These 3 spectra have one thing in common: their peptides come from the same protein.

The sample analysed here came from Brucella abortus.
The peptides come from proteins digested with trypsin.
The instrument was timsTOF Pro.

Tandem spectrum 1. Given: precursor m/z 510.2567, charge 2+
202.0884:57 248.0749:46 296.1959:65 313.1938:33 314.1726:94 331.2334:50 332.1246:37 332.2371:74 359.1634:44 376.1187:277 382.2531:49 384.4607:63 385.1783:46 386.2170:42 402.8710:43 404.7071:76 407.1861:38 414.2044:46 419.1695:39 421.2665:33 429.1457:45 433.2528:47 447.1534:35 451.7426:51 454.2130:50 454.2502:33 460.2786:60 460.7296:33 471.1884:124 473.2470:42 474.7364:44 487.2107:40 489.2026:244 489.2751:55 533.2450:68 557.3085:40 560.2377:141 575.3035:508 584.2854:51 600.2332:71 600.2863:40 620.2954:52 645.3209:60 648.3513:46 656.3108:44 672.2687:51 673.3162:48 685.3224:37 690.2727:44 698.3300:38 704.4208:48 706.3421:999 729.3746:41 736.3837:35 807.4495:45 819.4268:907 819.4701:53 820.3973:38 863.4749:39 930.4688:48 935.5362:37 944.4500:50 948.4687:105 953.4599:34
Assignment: AELMDELAK, probability 0.99
Ion assignments: y(6) at 706.3421, y(7) at 819.4268, y(5) at 575.3035, MDE internal at 376.1187, ELMD internal at 489.2026, b(5) at 560.2377, y(8) at 948.4687, b(3) at 314.1726, y(4) at 460.2786, y(3) at 331.2334, y(8) 2+ at 474.7364

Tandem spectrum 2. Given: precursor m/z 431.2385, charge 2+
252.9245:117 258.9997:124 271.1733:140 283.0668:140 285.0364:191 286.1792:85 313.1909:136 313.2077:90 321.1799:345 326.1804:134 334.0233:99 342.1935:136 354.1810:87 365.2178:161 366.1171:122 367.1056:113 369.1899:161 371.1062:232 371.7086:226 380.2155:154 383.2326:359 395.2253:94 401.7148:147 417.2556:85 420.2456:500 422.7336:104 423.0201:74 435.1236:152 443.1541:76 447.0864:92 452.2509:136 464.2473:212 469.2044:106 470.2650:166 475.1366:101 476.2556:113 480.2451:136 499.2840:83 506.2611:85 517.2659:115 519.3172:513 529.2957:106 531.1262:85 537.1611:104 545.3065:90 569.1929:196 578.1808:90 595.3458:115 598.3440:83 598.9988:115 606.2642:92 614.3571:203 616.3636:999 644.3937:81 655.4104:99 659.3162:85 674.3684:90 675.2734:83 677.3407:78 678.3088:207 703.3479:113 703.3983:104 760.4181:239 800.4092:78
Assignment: TGSPVVSSK, probability 0.99
Ion assignments: y(6) at 616.3636, y(5) at 519.3172, y(4) at 420.2456, y(3) at 321.1799, y(8) at 760.4181, y(8)-H2O 2+ at 371.7086, y(7) at 703.3983, y(6)-H2O at 598.3440

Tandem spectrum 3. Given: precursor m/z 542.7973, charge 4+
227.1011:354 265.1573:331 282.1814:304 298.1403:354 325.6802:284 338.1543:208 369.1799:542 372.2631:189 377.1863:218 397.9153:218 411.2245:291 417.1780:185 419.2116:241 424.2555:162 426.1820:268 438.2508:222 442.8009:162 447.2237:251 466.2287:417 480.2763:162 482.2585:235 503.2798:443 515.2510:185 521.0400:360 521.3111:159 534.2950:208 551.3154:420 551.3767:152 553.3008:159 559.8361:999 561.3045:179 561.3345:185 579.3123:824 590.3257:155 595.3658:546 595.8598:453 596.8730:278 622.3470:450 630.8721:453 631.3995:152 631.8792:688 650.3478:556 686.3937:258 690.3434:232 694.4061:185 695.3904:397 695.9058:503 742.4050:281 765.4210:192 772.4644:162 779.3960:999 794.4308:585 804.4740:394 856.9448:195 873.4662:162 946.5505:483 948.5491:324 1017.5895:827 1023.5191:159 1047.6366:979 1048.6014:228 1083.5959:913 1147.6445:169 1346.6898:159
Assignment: APEAPLAEEAAAPRPEPVKPK, probability 0.90; PAEAPLAEEAAAPRPEPVKPK, probability 0.05
The order of two neighbouring residues is in doubt.
Ion assignments, taking the likeliest candidate: y(10) 2+ at 559.8361, b(8) at 779.3960, y(9) at 1047.6366, b(6) at 579.3123, b(7) at 650.3478, y(11) 2+ at 595.3658, b(4) at 369.1799, y(12) 2+ at 630.8721, y(10)-NH3 2+ at 551.3154, b(5) at 466.2287, y(13) 2+ at 695.3904, b(3) at 298.1403, APL internal at 282.1814, EAPL internal at 411.2245, y(13)-H2O 2+ at 686.3937, y(3) at 372.2631, b(6)-H2O at 561.3045

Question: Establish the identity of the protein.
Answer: Signal recognition particle receptor FtsY (ftsY, Q57AW4).

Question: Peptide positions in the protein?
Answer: APEAPLAEEAAAPRPEPVKPK (115-135), TGSPVVSSK (314-322), AELMDELAK (358-366).

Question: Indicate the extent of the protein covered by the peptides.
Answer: Covered residues: 39/463 (8%).